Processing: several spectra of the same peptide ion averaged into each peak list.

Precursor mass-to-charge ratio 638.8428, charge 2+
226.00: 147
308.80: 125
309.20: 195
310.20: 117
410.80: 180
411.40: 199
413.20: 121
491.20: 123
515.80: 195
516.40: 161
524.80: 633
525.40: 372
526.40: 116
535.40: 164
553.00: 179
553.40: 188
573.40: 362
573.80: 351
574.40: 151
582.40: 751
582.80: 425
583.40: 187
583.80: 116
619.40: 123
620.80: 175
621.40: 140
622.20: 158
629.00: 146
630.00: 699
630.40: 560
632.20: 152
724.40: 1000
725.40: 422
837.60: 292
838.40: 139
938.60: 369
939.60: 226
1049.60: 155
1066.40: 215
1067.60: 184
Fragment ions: y3 (411.40); y6 (724.40); y7 (837.60); y8 (938.60); y9 (1066.40); y10^2 (582.40); b5 (553.40); y5-H2O (619.40); y9-NH3 (1049.60); b5-H2O (535.40); precursor-H2O^2 (630.00); y6+i (725.40); y7+i (838.40); y8+i (939.60); y9+i (1067.60)
Rank 1: LPQTLSPETYK - 99%
PTMs: none; Molecular formula: C58H93N13O19; Calculated mass: 1275.6711 Da; Explained intensity: 48%

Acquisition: Source organism: Danio rerio. Precursors were fragmented using CID. Fragment tolerance: 0.5 m/z.